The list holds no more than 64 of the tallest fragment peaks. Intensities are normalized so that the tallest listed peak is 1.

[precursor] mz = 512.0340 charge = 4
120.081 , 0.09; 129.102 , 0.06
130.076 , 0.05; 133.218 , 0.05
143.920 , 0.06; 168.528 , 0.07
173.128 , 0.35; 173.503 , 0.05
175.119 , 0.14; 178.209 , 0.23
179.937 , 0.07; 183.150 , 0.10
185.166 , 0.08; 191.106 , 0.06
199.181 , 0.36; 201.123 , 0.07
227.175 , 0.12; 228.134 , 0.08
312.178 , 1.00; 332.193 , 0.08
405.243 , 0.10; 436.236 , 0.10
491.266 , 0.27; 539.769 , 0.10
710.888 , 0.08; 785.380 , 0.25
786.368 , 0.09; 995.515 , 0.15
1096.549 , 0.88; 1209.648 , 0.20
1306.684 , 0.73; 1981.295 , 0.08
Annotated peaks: y1 +R at 175.119, y2 +H at 312.178, y6 2+ at 405.243, y8 2+ +GD at 491.266, y9 +D at 1096.549, y10 +I at 1209.648, y11 +P at 1306.684, y11 3+ at 436.236, b2 +LL at 227.175, y9-H2O 2+ at 539.769, a2 at 199.181, int LN at 228.134
Best candidate: LLVGELNPIDGDLIRN(+0.98)HR (good)
Modifications: deamidation on N16 | Calculated monoisotopic mass: 2044.1065 Da | Error: +0.2 ppm | Intensity explained: 66% | Bonds covered: 8 of 17 | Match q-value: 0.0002 | Neutral mass: 2044.107 Da | Order not shown by the fragments: V3-N7, G11-D12, L13-N16

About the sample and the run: The study's record names Spodoptera frugiperda and Trichoplusia ni. Conditions of this sample: strain: High Five; material: cells; extract: tryptic peptides, high pH reversed-phase prefractionated; method: MaxQuant Andromeda peak list, HCD FTMS. Cleaved with trypsin. Where isotope peaks gave a fragment's charge, it was converted to its singly charged m/z.